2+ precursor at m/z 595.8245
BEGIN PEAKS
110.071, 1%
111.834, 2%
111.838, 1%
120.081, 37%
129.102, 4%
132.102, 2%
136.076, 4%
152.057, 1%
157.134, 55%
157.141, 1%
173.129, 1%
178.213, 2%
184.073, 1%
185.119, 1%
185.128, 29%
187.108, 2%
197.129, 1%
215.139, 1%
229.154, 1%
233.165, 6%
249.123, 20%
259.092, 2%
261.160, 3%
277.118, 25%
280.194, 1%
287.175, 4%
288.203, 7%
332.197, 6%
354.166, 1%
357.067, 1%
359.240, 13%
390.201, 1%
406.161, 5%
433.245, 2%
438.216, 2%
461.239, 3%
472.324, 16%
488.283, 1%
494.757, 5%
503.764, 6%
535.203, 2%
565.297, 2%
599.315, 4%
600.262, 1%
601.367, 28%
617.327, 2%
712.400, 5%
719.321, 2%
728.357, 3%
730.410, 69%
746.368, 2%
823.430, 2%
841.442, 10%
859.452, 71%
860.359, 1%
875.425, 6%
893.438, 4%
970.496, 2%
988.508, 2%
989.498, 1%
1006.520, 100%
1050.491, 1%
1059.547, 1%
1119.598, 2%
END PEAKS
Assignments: {"y1": 132.102, "y2": 288.203, "y3": 359.240, "y4": 472.324, "y5": 601.367, "y6": 730.410, "y7": 859.452, "y8": 1006.520, "y8(2+)": 503.764, "y9": 1119.598, "b2": 185.128, "b3": 332.197, "b4": 461.239, "b6": 719.321, "b9": 1059.547, "y6-H2O": 712.400, "y7-H2O": 841.442, "y8-H2O": 988.508, "y8-NH3": 989.498, "y8-H2O(2+)": 494.757, "a2": 157.134, "a4": 433.245, "int. LF-CO": 233.165, "int. FE-CO": 249.123, "int. EE": 259.092, "int. LF": 261.160, "int. FE": 277.118, "int. LFE": 390.201, "int. FEE": 406.161, "int. FEEE": 535.203, "Imm-F": 120.081}
Interpretation: ALFEEELARL - very strong
Calculated mass: 1189.6343 Da
Explained intensity: 89%
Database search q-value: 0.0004
Species: Homo sapiens
Order not fixed by the main ion series: none

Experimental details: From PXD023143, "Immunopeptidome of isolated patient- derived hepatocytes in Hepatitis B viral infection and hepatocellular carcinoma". In terms of species, the sample is from Homo sapiens. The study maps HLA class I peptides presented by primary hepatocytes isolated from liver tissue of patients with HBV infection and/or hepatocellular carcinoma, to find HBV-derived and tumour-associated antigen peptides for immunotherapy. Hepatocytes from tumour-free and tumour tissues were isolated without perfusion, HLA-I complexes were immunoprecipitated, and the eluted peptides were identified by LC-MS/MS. Conditions of this sample: extract: HLA-I bound peptides (immunoprecipitation). The workflow contained no protease digestion step. Mass spectrometer Orbitrap Fusion Lumos, fragmentation HCD.